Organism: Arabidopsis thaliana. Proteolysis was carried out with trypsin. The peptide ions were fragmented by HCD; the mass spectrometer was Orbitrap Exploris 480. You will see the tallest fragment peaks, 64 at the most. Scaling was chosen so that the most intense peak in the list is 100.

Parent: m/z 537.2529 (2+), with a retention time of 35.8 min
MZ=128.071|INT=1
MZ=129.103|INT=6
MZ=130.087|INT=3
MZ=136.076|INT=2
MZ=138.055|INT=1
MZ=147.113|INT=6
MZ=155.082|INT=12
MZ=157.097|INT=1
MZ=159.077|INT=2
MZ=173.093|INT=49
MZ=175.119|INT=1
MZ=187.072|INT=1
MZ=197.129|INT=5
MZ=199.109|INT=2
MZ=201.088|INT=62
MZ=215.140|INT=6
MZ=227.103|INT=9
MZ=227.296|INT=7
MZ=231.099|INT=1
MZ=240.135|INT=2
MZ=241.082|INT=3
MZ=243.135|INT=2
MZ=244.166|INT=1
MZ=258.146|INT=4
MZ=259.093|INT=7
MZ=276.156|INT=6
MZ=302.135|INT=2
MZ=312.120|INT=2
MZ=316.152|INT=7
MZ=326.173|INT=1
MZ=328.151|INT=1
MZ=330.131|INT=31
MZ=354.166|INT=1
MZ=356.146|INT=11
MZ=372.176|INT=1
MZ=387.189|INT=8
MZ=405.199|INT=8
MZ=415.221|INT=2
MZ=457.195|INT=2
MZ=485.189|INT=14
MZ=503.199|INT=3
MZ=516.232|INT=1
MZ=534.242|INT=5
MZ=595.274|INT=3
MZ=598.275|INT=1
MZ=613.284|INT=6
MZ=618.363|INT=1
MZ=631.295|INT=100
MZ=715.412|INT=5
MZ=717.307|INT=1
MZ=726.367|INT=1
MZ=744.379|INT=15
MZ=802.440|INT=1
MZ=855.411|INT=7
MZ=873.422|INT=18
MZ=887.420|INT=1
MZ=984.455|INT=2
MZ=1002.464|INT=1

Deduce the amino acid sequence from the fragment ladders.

Taking the precursor at m/z 537.2529 with its charge of 2+, we get a neutral mass of 1072.491 Da.

The y series goes from the C-terminus, and its starting value is water plus a proton (19.018):
y1 147.113: +128.095 = K
y2 276.156: +129.043 = E
y3 405.199: +129.043 = E
y4 534.242: +129.043 = E
y5 631.295: +97.053 = P
y6 744.379: +113.084 = L/I
y7 873.422: +129.043 = E
y8 1002.464: +129.042 = E
From the last y ion to the whole peptide (MH+): 71.03 = A

b ladder, read from the N-terminal end, beginning with a proton (1.007):
b2 201.088: +200.081 = a gap that may be A + E (this step gives no order)
b3 330.131: +129.043 = E

The match is the peptide AEEIPEEEK. Its calculated mass is 1072.492 Da. The ladders do not distinguish L from I.

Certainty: 99%
Peak identities: 631.30 = y5+ | 201.09 = b2+ | 173.09 = a2+ | 330.13 = b3+ | 873.42 = y7+ | 744.38 = y6+ | 485.19 = internal PEEE | 356.15 = internal PEE | 227.10 = internal PE | 405.20 = y3+ | 387.19 = y3-H2O+ | 316.15 = y5++ | 259.09 = internal EE | 855.41 = y7-H2O+ | 215.14 = internal EI-CO | 276.16 = y2+ | 613.28 = y5-H2O+ | 129.10 = y1-H2O+ | 147.11 = y1+ | 534.24 = y4+ | 258.15 = y2-H2O+ | 130.09 = y1-NH3+ | 241.08 = internal EE-H2O | 984.46 = y8-H2O+ | 312.12 = b3-H2O+ | 302.14 = a3+ | 243.14 = internal EI | 199.11 = internal PE-CO | 516.23 = y4-H2O+ | 1002.46 = y8+ | 372.18 = internal EEI | 231.10 = internal EE-CO | 354.17 = internal EEI-H2O | 726.37 = y6-H2O+